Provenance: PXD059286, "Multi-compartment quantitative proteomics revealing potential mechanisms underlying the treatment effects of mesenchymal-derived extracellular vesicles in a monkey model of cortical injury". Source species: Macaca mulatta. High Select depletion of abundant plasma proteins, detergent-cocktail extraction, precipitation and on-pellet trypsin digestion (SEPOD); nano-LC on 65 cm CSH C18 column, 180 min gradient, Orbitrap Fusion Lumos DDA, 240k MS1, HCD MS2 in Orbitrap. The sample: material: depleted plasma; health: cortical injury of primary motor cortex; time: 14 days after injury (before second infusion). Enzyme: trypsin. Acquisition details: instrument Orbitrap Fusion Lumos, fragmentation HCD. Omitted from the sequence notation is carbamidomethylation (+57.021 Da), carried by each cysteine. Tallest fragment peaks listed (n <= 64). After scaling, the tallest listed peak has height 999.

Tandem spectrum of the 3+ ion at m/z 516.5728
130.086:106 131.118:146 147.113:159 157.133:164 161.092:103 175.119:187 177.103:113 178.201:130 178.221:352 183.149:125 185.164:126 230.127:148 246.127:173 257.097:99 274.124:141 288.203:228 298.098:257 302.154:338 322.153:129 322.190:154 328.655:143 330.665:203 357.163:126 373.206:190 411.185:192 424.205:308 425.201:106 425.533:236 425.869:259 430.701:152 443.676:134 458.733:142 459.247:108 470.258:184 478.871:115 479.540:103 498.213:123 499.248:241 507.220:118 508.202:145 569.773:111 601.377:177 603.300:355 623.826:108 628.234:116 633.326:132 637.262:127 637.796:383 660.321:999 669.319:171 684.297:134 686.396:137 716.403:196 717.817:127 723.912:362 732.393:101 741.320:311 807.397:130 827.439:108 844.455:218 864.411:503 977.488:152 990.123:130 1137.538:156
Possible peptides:
* LCHCLGFGSGHFR	99%
Backbone bonds with an ion: 11 of 12
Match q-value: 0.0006
Observed mass: 1546.697 Da
Order not fixed by the main ion series: S9-G10
Assigned peaks: y6 at 660.321 | y8 at 864.411 | y11++ at 637.796 | y5 at 603.300 | y5++ at 302.154 | b6 at 741.320 | y11+++ isotope at 425.869 | int. CH at 298.098 | y4-NH3 at 499.248 | y11+++ at 425.533 | y6++ at 330.665 | b3 at 411.185 | y1 at 175.119 | a2 at 246.127 | y10 at 1137.538 | y2 at 322.190 | y9 at 977.488 | y3++ at 230.127 | b2 at 274.124 | b5 at 684.297 | y7 at 807.397 | y6-NH3++ at 322.153 | y12++ at 717.817 | y3 at 459.247